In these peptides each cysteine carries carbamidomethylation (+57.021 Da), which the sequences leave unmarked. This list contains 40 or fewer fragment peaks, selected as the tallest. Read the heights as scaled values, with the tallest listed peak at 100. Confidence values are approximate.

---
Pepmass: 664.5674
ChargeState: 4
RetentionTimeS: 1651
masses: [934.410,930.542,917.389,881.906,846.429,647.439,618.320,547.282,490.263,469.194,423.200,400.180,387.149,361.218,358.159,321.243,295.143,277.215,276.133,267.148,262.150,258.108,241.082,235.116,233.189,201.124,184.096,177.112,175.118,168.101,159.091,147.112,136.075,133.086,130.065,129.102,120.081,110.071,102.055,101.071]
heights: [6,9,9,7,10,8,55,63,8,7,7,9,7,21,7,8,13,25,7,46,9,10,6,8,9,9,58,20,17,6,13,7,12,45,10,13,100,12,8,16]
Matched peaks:
| m/z | ion |
|---|---|
| 101.071 | imm Q |
| 102.055 | imm E |
| 110.071 | imm H |
| 120.081 | imm F |
| 159.091 | imm W |
| 175.118 | y1 |
| 235.116 | internal PH |
| 258.108 | internal QE |
| 262.150 | y2 |
| 267.148 | a2 |
| 276.133 | internal FQ |
| 295.143 | b2 |
| 358.159 | internal EK[Succinyl] |
| 361.218 | y3 |
| 387.149 | internal QEE |
| 423.200 | b3 |
| 490.263 | y4 |
| 547.282 | y5 |
| 618.320 | y6 |
| 846.429 | y7 |
| 881.906 | y14^2 |
Proposed peptide: FFQEEVIPHHTEWEK[Succinyl]AGEVSR
Chance of being right: 99%
Chemical formula: C120H171N31O38
Calculated mass: 2654.2401 Da
Explained intensity: 62%
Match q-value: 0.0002
Taxon: Mus musculus
Measured neutral mass: 2654.240 Da
Order not shown by the fragments: E4-I7, P8-E14

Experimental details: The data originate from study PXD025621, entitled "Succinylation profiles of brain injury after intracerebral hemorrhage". Species sampled: Mus musculus. The study asks how lysine succinylation of brain proteins changes after intracerebral hemorrhage in mice. Hemorrhage was induced by collagenase injection into the left striatum, with saline-injected sham controls. Brain tissue was taken 3 days later for label-free quantitative succinylproteomics, with three biological replicates per group. Conditions of this sample: strain: C57BL/6; material: brain tissue; treatment: sham (saline injection); time: 3 days after surgery; extract: succinyllysine-enriched peptides. Peptides were generated by digestion with trypsin. Spectra were recorded on Q Exactive HF using HCD fragmentation.